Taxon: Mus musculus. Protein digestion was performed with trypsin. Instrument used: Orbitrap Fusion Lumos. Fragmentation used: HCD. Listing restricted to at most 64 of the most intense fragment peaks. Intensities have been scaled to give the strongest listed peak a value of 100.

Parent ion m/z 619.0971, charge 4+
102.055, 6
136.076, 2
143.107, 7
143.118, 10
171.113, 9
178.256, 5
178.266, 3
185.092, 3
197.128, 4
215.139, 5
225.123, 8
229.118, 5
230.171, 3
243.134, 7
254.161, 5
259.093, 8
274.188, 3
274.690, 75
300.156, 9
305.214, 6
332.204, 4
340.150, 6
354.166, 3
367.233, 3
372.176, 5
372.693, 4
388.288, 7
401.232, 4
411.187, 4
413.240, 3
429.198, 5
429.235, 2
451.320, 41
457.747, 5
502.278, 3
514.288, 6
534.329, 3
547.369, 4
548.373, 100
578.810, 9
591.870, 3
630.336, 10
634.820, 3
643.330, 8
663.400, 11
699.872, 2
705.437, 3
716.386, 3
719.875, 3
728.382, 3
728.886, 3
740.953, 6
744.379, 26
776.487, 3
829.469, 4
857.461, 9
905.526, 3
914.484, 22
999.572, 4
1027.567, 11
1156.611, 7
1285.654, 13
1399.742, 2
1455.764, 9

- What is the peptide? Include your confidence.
  - RPFTQNLGLEELGIELDPK(tmtpro) [0.99]

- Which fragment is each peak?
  {"102.06": "immonium E", "143.12": "internal-LG-CO", "171.11": "internal-LG", "215.14": "internal-LE-CO", "225.12": "internal-LE-H2O", "229.12": "internal-LD", "243.13": "internal-LE", "254.16": "b2", "259.09": "internal-EE", "274.69": "y2++", "300.16": "internal-GLE", "305.21": "cleaved tag", "332.20": "y3++", "354.17": "internal-LEE-H2O", "372.18": "internal-LEE", "372.69": "b6++", "401.23": "b3", "413.24": "internal-LGLE", "429.20": "internal-GLEE", "429.24": "b7++", "451.32": "y1", "457.75": "b8++", "502.28": "b4", "514.29": "b9++", "548.37": "y2", "578.81": "b10++", "630.34": "b5", "634.82": "b11-NH3++", "643.33": "b11++", "663.40": "y3", "699.87": "b12++", "716.39": "a6", "719.88": "b13-NH3++", "728.38": "b13++", "728.89": "b13++ isotope", "744.38": "b6", "776.49": "y4", "829.47": "a7", "857.46": "b7", "905.53": "y5", "914.48": "b8", "999.57": "a9", "1027.57": "b9", "1156.61": "b10", "1285.65": "b11", "1455.76": "b13"}